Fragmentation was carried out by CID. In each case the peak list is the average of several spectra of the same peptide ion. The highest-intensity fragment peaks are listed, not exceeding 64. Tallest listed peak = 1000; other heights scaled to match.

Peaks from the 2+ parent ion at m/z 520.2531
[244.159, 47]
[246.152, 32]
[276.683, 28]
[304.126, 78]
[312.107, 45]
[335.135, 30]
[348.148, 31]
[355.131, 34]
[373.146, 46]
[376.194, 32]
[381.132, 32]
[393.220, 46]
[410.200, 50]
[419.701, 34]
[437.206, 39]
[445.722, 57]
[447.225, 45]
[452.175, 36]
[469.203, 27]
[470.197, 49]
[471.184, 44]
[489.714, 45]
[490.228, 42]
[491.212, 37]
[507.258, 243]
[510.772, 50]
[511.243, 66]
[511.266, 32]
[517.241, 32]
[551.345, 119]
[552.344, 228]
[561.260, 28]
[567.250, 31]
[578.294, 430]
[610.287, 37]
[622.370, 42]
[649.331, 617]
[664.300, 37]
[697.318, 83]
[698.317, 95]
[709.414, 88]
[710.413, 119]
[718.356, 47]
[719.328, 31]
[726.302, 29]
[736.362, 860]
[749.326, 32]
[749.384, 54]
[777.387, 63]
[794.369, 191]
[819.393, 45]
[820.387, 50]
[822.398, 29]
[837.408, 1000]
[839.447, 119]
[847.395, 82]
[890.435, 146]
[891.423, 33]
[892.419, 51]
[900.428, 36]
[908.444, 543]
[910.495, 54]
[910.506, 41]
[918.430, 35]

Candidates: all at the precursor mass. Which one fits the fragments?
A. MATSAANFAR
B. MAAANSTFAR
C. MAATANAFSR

Which one? A, MATSAANFAR. The b and y ions that match come to 9 for A, 5 for B and 2 for C.

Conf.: very strong
Peak annotations: 246.152: y2, 304.126: b3, 373.146: b4-18, 376.194: y3-17, 393.220: y3, 410.200: y8-18^2, 445.722: y9-18^2, 490.228: y4-17, 507.258: y4, 511.243: precursor-18^2, 578.294: y5, 649.331: y6, 718.356: y7-18, 736.362: y7, 819.393: y8-18, 820.387: y8-17, 837.408: y8, 890.435: y9-18, 891.423: y9-17, 908.444: y9